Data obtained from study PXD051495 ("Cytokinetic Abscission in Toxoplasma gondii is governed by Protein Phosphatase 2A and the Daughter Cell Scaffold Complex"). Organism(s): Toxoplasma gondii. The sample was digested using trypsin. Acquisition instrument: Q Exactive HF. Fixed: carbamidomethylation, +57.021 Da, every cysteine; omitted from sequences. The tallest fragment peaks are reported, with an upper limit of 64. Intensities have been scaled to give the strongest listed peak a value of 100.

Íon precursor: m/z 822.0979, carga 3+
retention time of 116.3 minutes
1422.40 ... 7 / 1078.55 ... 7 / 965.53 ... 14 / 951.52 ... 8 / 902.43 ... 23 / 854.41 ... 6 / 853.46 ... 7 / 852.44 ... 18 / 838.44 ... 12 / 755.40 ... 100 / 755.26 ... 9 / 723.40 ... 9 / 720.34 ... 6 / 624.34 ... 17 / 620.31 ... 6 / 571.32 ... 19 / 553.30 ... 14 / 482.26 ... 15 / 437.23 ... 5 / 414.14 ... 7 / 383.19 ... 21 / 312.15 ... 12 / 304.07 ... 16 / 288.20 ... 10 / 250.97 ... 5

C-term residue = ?
That is arginine (R).

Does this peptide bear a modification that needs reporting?
Yes, this peptide has oxidation on M16.

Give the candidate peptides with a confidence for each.
DPVAVAAVELLEQNLM[Oxidation]PSPGELR
ID confidence: 0.99

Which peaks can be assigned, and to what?
288.20 (y(2) +LR), 571.32 (y(5) +PGE), 755.40 (y(7) +PS), 902.43 (y(8) +M[Oxidation]), 312.15 (b(3) +DPV), 383.19 (b(4) +A), 482.26 (b(5) +V), 553.30 (b(6) +A), 624.34 (b(7) +A), 723.40 (b(8) +V), 852.44 (b(9) +E), 965.53 (b(10) +L), 838.44 (y(8)-CH4SO), 951.52 (y(9)-CH4SO), 620.31 (y(11)-H2O++)

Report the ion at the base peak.
m/z 755.40 is identified as y(7), representing the last 7 residues (PSPGELR), charge 1+.

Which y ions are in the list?
y2, y5, y7 and y8.

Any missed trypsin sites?
Count: 0.